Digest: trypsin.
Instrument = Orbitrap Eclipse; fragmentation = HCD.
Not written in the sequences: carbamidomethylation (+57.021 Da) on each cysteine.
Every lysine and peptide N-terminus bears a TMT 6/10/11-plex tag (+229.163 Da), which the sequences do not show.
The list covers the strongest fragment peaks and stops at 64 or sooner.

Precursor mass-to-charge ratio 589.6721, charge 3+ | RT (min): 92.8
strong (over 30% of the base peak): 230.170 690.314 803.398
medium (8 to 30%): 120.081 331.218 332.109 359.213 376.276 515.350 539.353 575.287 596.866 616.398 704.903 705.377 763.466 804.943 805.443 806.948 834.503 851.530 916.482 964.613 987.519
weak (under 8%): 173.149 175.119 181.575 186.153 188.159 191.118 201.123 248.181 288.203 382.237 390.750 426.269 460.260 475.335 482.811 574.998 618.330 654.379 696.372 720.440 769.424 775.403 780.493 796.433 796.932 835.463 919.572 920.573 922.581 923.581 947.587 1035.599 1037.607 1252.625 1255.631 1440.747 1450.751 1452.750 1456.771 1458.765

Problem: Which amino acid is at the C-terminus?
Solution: K, lysine.

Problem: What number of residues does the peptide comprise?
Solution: 11 residues.

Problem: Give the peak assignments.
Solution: y1 at 376.276; y4 at 780.493; y4^2 at 390.750; y5 at 851.530; y5^2 at 426.269; y6 at 964.613; y6^2 at 482.811; y7^2 at 539.353; y8^2 at 596.866; y9^2 at 654.379; y10^2 at 704.903; b1 at 359.213; b2 at 460.260; b3 at 575.287; b4 at 690.314; b5 at 803.398; b6 at 916.482; b7 at 987.519; b10^2 at 696.372; y2-NH3 at 515.350; y3-NH3 at 616.398; y4-NH3 at 763.466; y4-NH3^2 at 382.237; y5-NH3 at 834.503; y6-NH3 at 947.587; a1 at 331.218; a5 at 775.403; internal-TDD at 332.109; F immonium at 120.081; tag ion at 230.170

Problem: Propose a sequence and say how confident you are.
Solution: ETDDILAFTRK, very high

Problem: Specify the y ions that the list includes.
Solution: y1, y4, y5, y6, y7, y8, y9 and y10.

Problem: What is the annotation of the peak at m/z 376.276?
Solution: The ion at m/z 376.276 is y1, corresponding to the last residue (K), charge 1+.

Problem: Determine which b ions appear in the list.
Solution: b1, b2, b3, b4, b5, b6, b7 and b10.